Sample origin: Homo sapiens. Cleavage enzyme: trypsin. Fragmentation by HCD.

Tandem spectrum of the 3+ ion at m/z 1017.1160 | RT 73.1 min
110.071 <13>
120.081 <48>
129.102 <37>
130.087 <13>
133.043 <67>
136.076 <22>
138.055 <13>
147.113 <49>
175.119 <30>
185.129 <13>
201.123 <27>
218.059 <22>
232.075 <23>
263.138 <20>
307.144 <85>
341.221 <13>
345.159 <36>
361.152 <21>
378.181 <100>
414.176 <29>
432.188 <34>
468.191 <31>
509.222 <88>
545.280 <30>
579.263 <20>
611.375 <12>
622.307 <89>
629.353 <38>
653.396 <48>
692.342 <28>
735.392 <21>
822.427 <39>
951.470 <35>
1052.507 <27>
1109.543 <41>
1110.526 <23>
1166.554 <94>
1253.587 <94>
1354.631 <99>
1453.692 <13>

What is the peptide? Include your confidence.
IAC[+57.0215]SLFNGGPDSC[+57.0215]GC[+57.0215]VTSGGTESILMAC[+57.0215]K
P(correct): 99%

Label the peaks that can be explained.
147.11 is y1 | 307.14 is y2 | 378.18 is y3 | 509.22 is y4 | 622.31 is y5 | 735.39 is y6 | 822.43 is y7 | 951.47 is y8 | 1052.51 is y9 | 1109.54 is y10 | 1166.55 is y11 | 1253.59 is y12 | 1354.63 is y13 | 1453.69 is y14 | 185.13 is b2 | 345.16 is b3 | 432.19 is b4 | 545.28 is b5 | 692.34 is b6 | 129.10 is y1-H2O | 130.09 is y1-NH3 | 361.15 is y3-NH3 | 414.18 is b4-H2O | 201.12 is SL internal | 218.06 is C[+57.0215]G internal | 232.08 is AC[+57.0215] internal | 120.08 is imm(F) | 133.04 is imm(C(cam))

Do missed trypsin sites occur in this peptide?
Count: 0.

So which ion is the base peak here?
m/z 378.181 is labelled y3, which refers to the last 3 residues (ACK), charge 1+.